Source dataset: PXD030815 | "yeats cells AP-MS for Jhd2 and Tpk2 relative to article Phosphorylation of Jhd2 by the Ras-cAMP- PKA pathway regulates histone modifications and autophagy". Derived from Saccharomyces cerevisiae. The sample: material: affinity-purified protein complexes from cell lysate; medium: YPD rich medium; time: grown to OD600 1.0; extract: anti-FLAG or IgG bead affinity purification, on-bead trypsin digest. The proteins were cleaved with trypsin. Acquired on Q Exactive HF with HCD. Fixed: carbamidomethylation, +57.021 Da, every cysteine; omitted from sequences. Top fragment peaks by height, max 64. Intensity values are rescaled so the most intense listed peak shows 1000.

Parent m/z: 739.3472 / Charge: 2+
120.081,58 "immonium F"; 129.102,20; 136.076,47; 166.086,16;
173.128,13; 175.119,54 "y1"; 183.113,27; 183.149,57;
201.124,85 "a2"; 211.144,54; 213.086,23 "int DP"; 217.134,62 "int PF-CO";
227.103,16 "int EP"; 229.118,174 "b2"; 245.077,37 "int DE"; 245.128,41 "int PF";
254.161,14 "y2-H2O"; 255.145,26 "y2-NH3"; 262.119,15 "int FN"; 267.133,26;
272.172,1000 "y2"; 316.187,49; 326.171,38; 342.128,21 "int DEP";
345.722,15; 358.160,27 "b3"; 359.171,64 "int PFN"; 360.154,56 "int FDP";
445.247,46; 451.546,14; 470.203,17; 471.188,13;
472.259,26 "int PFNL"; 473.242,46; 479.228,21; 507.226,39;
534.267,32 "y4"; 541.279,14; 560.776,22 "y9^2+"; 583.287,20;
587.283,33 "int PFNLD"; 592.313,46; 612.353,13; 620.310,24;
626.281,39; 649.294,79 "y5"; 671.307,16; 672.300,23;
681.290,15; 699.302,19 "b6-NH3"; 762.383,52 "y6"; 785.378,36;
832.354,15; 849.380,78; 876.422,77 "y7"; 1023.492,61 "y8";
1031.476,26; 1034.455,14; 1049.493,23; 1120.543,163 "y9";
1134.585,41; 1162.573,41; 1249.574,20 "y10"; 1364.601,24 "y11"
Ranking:
1. IDEPFNLDFDPR - 90%
Modified residues: none | Formula: C67H96N16O22 | Monoisotopic mass: 1476.6885 Da | Backbone bonds with an ion: 10 of 11 | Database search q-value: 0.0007 | Protein match: Fatty acid synthase subunit beta (FAS1, P07149) | Position in protein: 1271-1282 | Termini: one end was not made by the enzyme | Residues whose order the peaks leave open: F9-D10